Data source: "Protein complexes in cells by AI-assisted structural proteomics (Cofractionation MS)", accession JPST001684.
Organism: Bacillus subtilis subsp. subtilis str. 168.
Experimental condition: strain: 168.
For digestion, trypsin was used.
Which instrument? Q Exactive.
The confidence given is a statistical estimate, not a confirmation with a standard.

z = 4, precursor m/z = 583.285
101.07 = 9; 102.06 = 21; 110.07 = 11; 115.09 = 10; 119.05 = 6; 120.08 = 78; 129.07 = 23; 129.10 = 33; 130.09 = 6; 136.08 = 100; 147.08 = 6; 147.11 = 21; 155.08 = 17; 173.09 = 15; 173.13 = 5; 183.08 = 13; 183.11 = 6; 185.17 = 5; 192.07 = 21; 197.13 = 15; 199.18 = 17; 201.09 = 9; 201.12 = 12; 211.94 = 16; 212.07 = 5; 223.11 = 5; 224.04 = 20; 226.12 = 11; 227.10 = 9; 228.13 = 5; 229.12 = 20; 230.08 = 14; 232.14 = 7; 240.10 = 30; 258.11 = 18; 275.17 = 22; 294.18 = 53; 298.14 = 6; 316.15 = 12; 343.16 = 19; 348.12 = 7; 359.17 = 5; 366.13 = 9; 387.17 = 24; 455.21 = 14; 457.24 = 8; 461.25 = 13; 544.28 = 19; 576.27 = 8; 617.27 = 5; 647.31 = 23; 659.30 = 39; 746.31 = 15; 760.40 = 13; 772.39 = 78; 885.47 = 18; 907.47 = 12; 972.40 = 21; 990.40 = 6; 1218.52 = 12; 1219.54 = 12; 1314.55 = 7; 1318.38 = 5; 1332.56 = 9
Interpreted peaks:
y1 +K	147.11
y2 +F	294.18
y3 +Y	457.24
y4 +S	544.28
y5 +D	659.30
y6 +L	772.39
y7 +L	885.47
b2 +EA	201.09
b10	1218.52
b11 +N	1332.56
y1-18	129.10
y1-17	130.09
b2-18	183.08
b5-18	617.27
b6-18	746.31
b8-18	972.40
b11-18	1314.55
a1	102.06
a2	173.09
internal LD-28	201.12
internal EP	227.10
internal NL	228.13
internal LD	229.12
internal DN	230.08
internal LDS-18	298.14
internal LDS	316.15
internal LDN	343.16
internal DSY-18	348.12
internal DSY	366.13
internal PELD	455.21
imm(F)	120.08
imm(Y)	136.08
Peptide matches: {"EAYDREPELDNLLLDSYFK": "99%"}
Modified residues: none; Explained intensity: 64%; Backbone bonds with an ion: 10 of 18; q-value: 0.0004; Protein match: 6-phosphogluconate dehydrogenase, NADP(+)-dependent, decarboxylating (gndA, P80859); Species: Bacillus subtilis; Residues the ladder does not order: E1-A2, Y3-D10